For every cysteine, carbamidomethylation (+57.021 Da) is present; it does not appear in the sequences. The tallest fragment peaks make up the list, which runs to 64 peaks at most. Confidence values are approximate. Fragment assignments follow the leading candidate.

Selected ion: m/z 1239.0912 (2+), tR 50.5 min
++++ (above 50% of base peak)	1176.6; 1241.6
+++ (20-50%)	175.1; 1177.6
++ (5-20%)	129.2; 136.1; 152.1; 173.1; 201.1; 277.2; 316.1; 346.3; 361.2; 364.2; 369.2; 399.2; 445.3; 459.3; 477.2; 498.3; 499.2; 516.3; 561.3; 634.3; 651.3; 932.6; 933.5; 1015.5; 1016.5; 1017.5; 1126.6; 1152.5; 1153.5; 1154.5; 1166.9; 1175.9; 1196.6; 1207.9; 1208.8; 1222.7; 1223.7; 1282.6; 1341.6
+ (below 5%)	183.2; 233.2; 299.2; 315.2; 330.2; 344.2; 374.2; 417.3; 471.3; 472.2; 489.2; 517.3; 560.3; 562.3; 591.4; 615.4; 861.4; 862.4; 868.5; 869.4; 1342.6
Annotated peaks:
a2	173.1
y1	175.1
b2-H2O	183.2
b2	201.1
b3	330.2
y3-NH3	344.2
y3	361.2
a4	417.3
b4	445.3
y4-H2O	471.3
y4-NH3	472.2
y4	489.2
b5-H2O	498.3
b5	516.3
y5	560.3
b6	615.4
y8	861.4
y9	932.6
y9 isotope	933.5
Best candidate: TVEDAVKEM[Oxidation]LEHM[Oxidation]ASTLAQGER [secure, 99%]
Molecular formula: C101H169N29O39S2 | Bond coverage: 11 of 21 | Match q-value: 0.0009 | Stretches of unproven order: T1-V2, K7-M13, S15-L17, G20-E21

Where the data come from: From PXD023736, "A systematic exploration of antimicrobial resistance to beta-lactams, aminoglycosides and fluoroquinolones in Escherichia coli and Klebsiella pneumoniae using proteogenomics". Taxon: Escherichia coli. Recorded for this sample: material: cell pellet; medium: Mueller-Hinton II broth; time: overnight culture. Digestion: trypsin. Note that the data were acquired on Orbitrap Fusion Lumos with HCD fragmentation. Expect fragment mass errors of up to 0.5 m/z.